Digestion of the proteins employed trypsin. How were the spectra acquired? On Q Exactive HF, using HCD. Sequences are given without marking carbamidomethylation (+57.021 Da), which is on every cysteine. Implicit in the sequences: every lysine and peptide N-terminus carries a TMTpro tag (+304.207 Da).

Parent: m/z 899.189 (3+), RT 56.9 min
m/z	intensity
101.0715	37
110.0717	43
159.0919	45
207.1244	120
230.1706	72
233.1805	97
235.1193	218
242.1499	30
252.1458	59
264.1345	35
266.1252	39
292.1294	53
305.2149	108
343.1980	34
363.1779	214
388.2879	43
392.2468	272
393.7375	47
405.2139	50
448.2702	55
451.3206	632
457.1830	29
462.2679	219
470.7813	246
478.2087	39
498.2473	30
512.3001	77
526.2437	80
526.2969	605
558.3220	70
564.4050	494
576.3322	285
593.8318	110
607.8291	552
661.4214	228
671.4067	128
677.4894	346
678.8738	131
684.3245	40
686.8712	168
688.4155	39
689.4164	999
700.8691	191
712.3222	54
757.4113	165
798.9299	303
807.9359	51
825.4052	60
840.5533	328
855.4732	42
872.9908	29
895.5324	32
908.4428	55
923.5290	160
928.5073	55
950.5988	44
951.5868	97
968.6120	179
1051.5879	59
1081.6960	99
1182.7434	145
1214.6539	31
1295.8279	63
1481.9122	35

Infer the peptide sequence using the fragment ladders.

The neutral mass of the precursor (m/z 899.189, 3+) is 2694.545 Da.

y series from the C-terminal end, starting value H2O + H+ (19.018):
y1 451.3206: +432.3028 = K(+304.21)
y2 564.4050: +113.0844 = L/I
y3 677.4894: +113.0844 = L/I
y4 840.5533: +163.0639 = Y
y5 968.6120: +128.0587 = Q
y6 1081.6960: +113.0840 = L/I
y7 1182.7434: +101.0474 = T
y8 1295.8279: +113.0845 = L/I
y9 1481.9122: +186.0843 = W
Step from the last y ion to MH+: 1213.64 = residues not identified by this step

b series, N-terminal end first, starting from the mass of a proton (1.007):
b1 392.2468: +391.2395 = S with the terminal +304.21
b3 576.3322: +184.0854 = a gap consistent with P + S
b4 689.4164: +113.0842 = L/I
b6 923.5290: +234.1126 = a gap consistent with A + Y, or F + S, or H + P
b7 1051.5879: +128.0589 = Q
b8 1214.6539: +163.0660 = Y

The steps fix S(184.0854 Da)L(234.1126 Da)QYWLTLQYLLK, where a mass stands for residues that they leave open. L = Leu or Ile.

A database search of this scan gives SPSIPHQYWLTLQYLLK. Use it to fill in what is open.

The gap of 184.0854 is PS, calculated 184.085.
The gap of 234.1126 is PH, calculated 234.112.
Whole peptide: calculated 2694.539 Da, measured 2694.545.

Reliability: 0.99
Peak labels: 689.4164 b(4), 451.3206 y(1), 526.2969 b(7)++, 607.8291 b(8)++, 564.4050 y(2), 677.4894 y(3), 840.5533 y(4), 798.9299 b(11)-H2O++, 576.3322 b(3), 392.2468 b(1), 661.4214 a(4), 462.2679 b(6)++, 235.1193 PH internal, 363.1779 PHQ internal, 700.8691 b(9)++, 968.6120 y(5), 757.4113 b(10)++, 923.5290 b(6), 1182.7434 y(7), 671.4067 b(4)-H2O, 207.1244 PH-CO internal, 305.2149 tag ion, 1081.6960 y(6), 951.5868 y(5)-NH3, 526.2437 PHQY internal, 558.3220 b(3)-H2O, 1295.8279 y(8), 825.4052 PHQYWL internal, 1051.5879 b(7), 928.5073 b(13)++, 712.3222 PHQYW internal, 292.1294 QY internal, 807.9359 b(11)++, 405.2139 LQY internal, 159.0919 W immonium, 110.0717 H immonium, 855.4732 b(12)-H2O++, 266.1252 HQ internal, 478.2087 QYW internal, 101.0715 Q immonium, 264.1345 QY-CO internal, 1481.9122 y(9), 343.1980 TLQ internal, 895.5324 a(6), 1214.6539 b(8), 242.1499 LQ internal